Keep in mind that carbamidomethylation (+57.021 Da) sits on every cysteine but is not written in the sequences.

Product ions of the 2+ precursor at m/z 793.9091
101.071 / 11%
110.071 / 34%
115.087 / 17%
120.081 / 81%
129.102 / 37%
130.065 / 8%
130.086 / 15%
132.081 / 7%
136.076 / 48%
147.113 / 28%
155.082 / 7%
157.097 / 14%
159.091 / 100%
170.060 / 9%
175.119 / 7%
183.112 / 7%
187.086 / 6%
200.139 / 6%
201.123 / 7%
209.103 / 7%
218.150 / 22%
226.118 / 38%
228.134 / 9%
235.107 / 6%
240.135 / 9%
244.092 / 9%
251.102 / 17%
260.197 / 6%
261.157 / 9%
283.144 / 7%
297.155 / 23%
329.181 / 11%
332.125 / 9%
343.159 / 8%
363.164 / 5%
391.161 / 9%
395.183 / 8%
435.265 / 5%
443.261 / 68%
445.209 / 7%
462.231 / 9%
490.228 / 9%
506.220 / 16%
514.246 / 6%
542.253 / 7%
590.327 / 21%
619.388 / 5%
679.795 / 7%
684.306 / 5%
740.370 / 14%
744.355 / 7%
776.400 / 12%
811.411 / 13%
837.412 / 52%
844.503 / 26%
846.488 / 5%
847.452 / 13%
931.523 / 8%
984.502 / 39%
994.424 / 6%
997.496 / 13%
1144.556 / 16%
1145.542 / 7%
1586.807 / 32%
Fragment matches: 101.071 -> Imm-Q, 110.071 -> Imm-H, 120.081 -> Imm-F, 129.102 -> a2, 130.086 -> y1-NH3, 147.113 -> y1, 157.097 -> b2, 159.091 -> Imm-W, 200.139 -> a3, 201.123 -> y2-NH3, 209.103 -> internal-HA, 218.150 -> y2, 226.118 -> internal-PQ, 228.134 -> b3, 244.092 -> internal-GAD, 297.155 -> internal-PQA, 329.181 -> y3-NH3, 343.159 -> b4, 391.161 -> internal-GADF, 395.183 -> internal-HAW, 443.261 -> y4, 462.231 -> a5, 490.228 -> b5, 542.253 -> internal-HAWF, 590.327 -> y5, 740.370 -> b7, 776.400 -> y6, 811.411 -> b8, 847.452 -> y7, 984.502 -> y8, 997.496 -> b9, 1144.556 -> b10, 1586.807 -> precursor
Assignment: VGADFIHAWFPQAK (confidence 99%)
Mods: none; Elemental formula: C77H107N19O18; Cleavages seen: 11 of 13; Residues whose order the peaks leave open: V1-G2, P11-Q12

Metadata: Proteolysis was carried out with trypsin. The spectra were recorded on Q Exactive. The software merged each recognised isotope cluster into one peak at charge 1.